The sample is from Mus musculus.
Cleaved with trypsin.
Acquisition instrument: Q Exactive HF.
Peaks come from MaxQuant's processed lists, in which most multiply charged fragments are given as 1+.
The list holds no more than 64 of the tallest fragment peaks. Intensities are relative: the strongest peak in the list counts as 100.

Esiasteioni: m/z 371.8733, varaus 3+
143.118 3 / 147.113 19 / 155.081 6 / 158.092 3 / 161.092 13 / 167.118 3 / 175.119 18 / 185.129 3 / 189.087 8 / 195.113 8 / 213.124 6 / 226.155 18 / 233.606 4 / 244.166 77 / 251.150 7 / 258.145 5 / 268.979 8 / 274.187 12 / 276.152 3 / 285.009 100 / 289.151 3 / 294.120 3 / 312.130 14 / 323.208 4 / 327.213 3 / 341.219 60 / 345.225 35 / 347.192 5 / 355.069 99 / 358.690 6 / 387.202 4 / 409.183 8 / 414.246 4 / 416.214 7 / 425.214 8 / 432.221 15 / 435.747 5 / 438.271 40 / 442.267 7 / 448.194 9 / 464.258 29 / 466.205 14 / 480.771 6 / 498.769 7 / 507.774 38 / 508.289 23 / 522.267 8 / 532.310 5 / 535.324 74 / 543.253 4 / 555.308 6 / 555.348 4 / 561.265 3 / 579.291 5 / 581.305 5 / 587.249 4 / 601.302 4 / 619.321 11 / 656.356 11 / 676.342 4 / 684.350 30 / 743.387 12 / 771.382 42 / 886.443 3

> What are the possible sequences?
GPSSHLPPPPK (confidence 0.99)

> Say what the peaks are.
mz,ion
147.113,y1
155.081,b2
226.155,y2-H2O
233.606,b5^2+
244.166,y2
294.120,int. SSH-H2O
312.130,int. SSH
323.208,y3-H2O
341.219,y3
387.202,b8^2+
409.183,int. PSSH
425.214,int. SSHL
438.271,y4
448.194,b5-H2O
466.205,b5
522.267,int. PSSHL
535.324,y5
579.291,b6
619.321,int. PSSHLP
676.342,b7

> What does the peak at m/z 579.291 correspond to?
m/z 579.291, ion b6, the first 6 residues (GPSSHL), charge 1+.